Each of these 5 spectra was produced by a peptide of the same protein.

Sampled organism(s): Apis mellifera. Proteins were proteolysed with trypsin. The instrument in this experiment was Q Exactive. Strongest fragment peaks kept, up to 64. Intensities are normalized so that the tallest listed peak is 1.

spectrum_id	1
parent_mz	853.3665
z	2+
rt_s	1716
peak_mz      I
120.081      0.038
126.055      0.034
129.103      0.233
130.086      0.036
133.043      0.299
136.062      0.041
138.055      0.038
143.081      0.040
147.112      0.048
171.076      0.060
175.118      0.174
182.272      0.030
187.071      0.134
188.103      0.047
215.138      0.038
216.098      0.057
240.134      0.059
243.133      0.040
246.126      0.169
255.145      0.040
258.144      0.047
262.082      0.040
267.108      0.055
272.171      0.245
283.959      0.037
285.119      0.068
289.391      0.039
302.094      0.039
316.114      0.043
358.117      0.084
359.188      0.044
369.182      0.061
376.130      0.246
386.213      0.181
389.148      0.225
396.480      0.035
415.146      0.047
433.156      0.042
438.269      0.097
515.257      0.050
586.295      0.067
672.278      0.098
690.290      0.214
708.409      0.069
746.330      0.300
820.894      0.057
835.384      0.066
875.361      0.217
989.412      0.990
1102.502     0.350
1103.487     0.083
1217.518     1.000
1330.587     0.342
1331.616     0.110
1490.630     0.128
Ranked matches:
1. NTC(cam)IDINEC(cam)AENPR (prob. 99%)
Marked peaks:
Imm-C(cam)	133.043
y1	175.118
a2	188.103
b2	216.098
y2-NH3	255.145
y2	272.171
b3-H2O	358.117
y3-NH3	369.182
b3	376.130
y3	386.213
internal C(cam)ID	389.148
y4	515.257
y5	586.295
y6	746.330
y7	875.361
y8	989.412
y9	1102.502
y10	1217.518
y11	1330.587
y12	1490.630

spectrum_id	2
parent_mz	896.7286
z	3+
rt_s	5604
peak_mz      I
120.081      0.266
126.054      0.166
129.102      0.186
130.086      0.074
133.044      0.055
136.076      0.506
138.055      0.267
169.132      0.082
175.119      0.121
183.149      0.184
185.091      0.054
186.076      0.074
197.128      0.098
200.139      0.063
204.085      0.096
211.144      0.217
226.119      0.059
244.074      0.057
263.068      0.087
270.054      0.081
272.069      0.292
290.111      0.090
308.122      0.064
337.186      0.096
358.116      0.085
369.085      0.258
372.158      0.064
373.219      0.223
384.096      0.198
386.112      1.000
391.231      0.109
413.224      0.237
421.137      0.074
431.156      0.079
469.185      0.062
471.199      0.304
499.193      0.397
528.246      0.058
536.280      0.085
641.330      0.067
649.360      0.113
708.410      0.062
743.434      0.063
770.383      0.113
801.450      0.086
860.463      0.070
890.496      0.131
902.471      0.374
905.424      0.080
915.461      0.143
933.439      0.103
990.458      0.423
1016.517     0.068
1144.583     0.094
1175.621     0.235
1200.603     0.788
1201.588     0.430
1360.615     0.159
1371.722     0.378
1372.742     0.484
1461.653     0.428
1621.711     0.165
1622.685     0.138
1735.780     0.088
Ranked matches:
1. C(cam)QNLMGSYIC(cam)TC(cam)PLGYELDHTR (prob. 99%)
Marked peaks:
a1	133.044
Imm-Y	136.076
y1	175.119
internal PL-CO	183.149
internal PL	211.144
b2-NH3	272.069
internal GSY-H2O	290.111
internal GSY	308.122
b3-NH3	386.112
y3	413.224
b4-NH3	499.193
y4	528.246
y5	641.330
y6	770.383
y7	933.439
y8	990.458
y10	1200.603
y11	1360.615
y12	1461.653
y13	1621.711

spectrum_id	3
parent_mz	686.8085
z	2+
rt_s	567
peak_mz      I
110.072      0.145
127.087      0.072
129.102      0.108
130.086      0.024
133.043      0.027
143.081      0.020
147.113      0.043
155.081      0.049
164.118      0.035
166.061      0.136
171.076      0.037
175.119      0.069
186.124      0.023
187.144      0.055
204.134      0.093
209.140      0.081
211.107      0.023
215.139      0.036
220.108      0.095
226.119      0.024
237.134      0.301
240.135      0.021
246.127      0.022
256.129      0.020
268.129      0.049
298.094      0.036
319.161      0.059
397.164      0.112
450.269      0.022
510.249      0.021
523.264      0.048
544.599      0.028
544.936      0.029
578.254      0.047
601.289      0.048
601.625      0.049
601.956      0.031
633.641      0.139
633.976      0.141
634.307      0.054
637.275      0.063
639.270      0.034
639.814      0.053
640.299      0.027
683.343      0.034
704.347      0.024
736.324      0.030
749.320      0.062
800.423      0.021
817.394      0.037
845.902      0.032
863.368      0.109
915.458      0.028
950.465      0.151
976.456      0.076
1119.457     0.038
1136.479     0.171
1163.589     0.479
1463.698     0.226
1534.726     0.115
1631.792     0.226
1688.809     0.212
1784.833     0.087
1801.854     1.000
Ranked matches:
1. VHC(cam)INGNC(cam)VDGK (prob. 99%)
Marked peaks:
Imm-H	110.072
y1-H2O	129.102
y1-NH3	130.086
Imm-C(cam)	133.043
y1	147.113
y2-H2O	186.124
y2	204.134
a2	209.140
b2	237.134
y3	319.161
b3	397.164
b4	510.249
y5	578.254
y11 2+	637.275
y7	749.320
y8	863.368
y9	976.456
y10-NH3	1119.457
y10	1136.479

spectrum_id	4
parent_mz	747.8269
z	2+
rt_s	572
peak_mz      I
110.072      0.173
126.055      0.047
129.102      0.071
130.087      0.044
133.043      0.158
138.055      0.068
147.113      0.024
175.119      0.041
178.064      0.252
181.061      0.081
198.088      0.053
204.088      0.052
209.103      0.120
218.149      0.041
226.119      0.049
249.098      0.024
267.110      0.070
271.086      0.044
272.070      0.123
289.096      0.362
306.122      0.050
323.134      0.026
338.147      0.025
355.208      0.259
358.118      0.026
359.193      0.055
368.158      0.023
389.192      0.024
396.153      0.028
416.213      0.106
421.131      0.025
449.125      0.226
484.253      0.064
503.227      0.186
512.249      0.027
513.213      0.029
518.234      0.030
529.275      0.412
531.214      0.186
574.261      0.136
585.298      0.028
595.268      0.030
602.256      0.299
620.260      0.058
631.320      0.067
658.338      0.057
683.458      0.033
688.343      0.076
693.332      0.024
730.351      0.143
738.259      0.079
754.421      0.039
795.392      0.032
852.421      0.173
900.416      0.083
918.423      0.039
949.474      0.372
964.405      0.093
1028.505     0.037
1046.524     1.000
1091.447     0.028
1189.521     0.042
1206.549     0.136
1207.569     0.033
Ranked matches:
1. C(cam)QC(cam)PPGHELGPDK (prob. 99%)
Marked peaks:
Imm-H	110.072
y1-H2O	129.102
y1-NH3	130.087
a1	133.043
y1	147.113
internal HE-H2O	249.098
internal HE	267.110
b2-H2O	271.086
b2-NH3	272.070
b2	289.096
y3	359.193
y7-H2O 2+	389.192
y4	416.213
a3	421.131
b3	449.125
internal PPGHE	518.234
b9-H2O 2+	531.214
y11-NH3 2+	595.268
internal PPGHEL	631.320
y6	658.338
y7	795.392
y8	852.421
y9	949.474
y10-H2O	1028.505
y10	1046.524
y11-NH3	1189.521
y11	1206.549

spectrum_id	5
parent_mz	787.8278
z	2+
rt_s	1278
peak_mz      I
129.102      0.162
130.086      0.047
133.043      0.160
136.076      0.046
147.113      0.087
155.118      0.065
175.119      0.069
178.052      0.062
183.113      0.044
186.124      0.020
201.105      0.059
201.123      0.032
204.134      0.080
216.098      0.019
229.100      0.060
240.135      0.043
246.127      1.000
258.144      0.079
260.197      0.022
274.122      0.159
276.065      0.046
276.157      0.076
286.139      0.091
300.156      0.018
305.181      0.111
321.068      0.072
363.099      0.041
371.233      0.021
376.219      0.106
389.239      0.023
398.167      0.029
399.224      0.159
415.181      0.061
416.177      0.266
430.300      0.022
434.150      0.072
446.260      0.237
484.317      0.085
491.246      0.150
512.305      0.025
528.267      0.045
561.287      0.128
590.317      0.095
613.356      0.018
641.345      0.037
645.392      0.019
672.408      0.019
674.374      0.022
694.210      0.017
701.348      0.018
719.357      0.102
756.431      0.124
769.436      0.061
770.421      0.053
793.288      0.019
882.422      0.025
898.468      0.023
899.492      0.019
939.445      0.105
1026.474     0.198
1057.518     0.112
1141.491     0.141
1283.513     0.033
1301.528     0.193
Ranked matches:
1. C(cam)IC(cam)DSGYEVDATGK (prob. 99%)
Marked peaks:
y1-H2O	129.102
y1-NH3	130.086
a1	133.043
Imm-Y	136.076
y1	147.113
y2-H2O	186.124
y2	204.134
a2	246.127
b2	274.122
internal C(cam)D	276.065
internal VDA	286.139
y3	305.181
internal C(cam)DS	363.099
y4	376.219
internal EVDA	415.181
b3	434.150
y5	491.246
y6	590.317
y7-H2O	701.348
y7	719.357
y8	882.422
y9	939.445
y10	1026.474
y11	1141.491
y12-H2O	1283.513
y12	1301.528

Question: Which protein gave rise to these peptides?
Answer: Fibrillin-2 (LOC100577456, A0A7M7MRJ5).